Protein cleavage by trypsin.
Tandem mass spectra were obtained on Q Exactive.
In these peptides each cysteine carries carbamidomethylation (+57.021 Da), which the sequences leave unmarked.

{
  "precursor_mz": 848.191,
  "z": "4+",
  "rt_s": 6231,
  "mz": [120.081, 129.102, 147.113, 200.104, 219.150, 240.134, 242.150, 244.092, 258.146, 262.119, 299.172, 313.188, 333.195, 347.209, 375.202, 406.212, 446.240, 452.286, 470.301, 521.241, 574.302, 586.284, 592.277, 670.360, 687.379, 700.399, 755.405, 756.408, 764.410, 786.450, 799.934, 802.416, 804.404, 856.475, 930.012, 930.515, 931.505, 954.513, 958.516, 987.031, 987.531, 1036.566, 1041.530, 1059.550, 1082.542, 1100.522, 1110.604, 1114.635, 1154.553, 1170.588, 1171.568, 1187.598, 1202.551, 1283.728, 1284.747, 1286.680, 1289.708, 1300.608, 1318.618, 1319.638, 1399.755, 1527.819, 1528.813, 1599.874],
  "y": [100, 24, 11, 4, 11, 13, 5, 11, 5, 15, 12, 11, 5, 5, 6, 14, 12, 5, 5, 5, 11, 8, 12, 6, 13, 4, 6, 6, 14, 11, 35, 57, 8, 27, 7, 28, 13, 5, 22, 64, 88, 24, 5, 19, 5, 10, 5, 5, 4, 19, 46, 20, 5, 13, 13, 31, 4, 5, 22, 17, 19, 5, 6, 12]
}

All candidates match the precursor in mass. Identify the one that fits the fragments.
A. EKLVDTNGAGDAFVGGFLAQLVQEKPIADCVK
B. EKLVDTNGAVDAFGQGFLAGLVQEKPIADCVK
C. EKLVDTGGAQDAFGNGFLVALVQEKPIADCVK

A
b and y ions that find a matching peak: 24 for A, 15 for B and 12 for C.

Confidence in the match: 99%
Fragment ions: y1+ = 147.113, y3+ = 406.212, y4+ = 521.241, y5+ = 592.277, y7+ = 802.416, y8+ = 930.515, y9+ = 1059.550, y10+ = 1187.598, y11+ = 1286.680, y12+ = 1399.755, y13+ = 1527.819, y13++ = 764.410, y14++ = 799.934, y15++ = 856.475, y16++ = 930.012, y17++ = 958.516, y18++ = 987.031, y19++ = 1036.566, b2+ = 258.146, b4+ = 470.301, b11+ = 1100.522, b12+ = 1171.568, b12++ = 586.284, b13+ = 1318.618, y1-H2O+ = 129.102, y9-H2O+ = 1041.530, y10-NH3+ = 1170.588, y13-H2O++ = 755.405, b2-H2O+ = 240.134, b4-H2O+ = 452.286, b13-H2O+ = 1300.608, internal-AQ = 200.104, internal-QL = 242.150, internal-AGD = 244.092, internal-GGF = 262.119, internal-LAQ = 313.188, internal-AFVG = 375.202, immonium F = 120.081, y18++ iso1 = 987.531, y13+ iso1 = 1528.813